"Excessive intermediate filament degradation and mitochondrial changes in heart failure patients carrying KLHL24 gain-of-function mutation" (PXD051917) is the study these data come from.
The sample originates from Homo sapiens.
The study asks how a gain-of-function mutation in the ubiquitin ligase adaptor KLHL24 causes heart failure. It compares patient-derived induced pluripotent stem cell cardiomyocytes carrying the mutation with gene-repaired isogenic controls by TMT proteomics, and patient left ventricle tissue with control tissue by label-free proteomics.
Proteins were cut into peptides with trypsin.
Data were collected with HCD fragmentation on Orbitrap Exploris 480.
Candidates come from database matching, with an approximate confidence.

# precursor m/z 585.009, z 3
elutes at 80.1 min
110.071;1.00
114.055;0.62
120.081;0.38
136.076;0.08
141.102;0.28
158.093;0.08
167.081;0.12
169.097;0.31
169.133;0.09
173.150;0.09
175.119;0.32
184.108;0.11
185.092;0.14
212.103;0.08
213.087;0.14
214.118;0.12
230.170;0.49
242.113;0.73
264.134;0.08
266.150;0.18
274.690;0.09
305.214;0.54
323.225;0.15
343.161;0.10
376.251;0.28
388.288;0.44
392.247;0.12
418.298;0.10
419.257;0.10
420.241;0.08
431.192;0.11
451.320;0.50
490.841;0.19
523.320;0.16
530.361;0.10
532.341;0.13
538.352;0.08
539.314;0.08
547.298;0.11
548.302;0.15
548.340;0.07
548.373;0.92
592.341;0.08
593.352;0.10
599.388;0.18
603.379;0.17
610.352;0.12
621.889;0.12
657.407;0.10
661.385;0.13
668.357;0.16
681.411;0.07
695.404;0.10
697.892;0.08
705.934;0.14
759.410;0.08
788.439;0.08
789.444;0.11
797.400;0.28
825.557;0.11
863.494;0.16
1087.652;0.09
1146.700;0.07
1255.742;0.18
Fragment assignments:
451.320 → y1
548.373 → y2
274.690 → y2(2+)
490.841 → y3(2+)
621.889 → y5(2+)
657.407 → y6(2+)
705.934 → y7(2+)
114.055 → b1
242.113 → b2
343.161 → b3
530.361 → y2-18
214.118 → a2
431.192 → int PAFD
695.404 → int FDK[TMTpro]
863.494 → int PAFDK[TMTpro]
120.081 → imm. F
305.214 → intact tag
Interpretation: [Acetyl]-AQTPAFDK[TMTpro]PK[TMTpro] (high)
Formula: C68[13C]14H131N15[15N]4O22
Calculated mass: 1752.0067 Da
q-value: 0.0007
Source protein: Adenosine deaminase (ADA, P00813)
Location: 2-11
Neutral mass: 1752.005 Da